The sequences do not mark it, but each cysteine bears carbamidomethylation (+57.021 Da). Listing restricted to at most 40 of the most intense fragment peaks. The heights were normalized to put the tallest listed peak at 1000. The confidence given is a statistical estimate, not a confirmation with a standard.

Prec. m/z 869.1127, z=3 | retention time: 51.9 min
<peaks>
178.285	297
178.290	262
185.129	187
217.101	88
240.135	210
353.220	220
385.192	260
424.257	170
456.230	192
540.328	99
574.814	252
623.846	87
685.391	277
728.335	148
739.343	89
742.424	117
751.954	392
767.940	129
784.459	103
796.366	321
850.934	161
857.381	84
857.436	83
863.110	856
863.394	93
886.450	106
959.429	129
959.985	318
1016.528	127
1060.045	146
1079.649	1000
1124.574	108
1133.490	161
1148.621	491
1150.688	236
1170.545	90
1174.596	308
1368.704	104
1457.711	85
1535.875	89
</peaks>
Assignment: EKTQSLFANAFGYPATHTIQAPGR
Match confidence: very likely, 90%
Close rivals: nothing close
Theoretical neutral mass: 2604.3085 Da
Mass error: +3.0 ppm
Bonds covered: 9 of 23
Organism: Escherichia coli
Peak annotations: 742.424 -> y7 | 1148.621 -> y11 | 574.814 -> y11^2 | 1368.704 -> y13 | 850.934 -> y16^2 | 886.450 -> y17^2 | 959.985 -> y18^2 | 1016.528 -> y19^2 | 1060.045 -> y20^2 | 1174.596 -> y22^2 | 1457.711 -> b13 | 240.135 -> b2-H2O | 863.110 -> parent-H2O^3
Probable second peptide in the scan: EVQVSHEVDFMTASSYGSGMSTTR (3+, m/z 869.39): 739.343 -> y7 | 796.366 -> y8 | 959.429 -> y9 | 1133.490 -> y11 | 1170.545 -> b10

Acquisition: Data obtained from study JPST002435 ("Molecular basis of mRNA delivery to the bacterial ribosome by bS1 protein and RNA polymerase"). Sample: Escherichia coli. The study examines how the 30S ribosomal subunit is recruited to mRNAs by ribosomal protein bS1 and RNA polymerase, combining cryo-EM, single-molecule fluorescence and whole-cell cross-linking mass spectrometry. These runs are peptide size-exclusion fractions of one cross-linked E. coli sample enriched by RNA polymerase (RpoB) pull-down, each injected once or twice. Sample details: fraction: peptide SEC fraction 8. For digestion, trypsin was used. For these measurements the instrument was Orbitrap Fusion Lumos and fragmentation was done by HCD.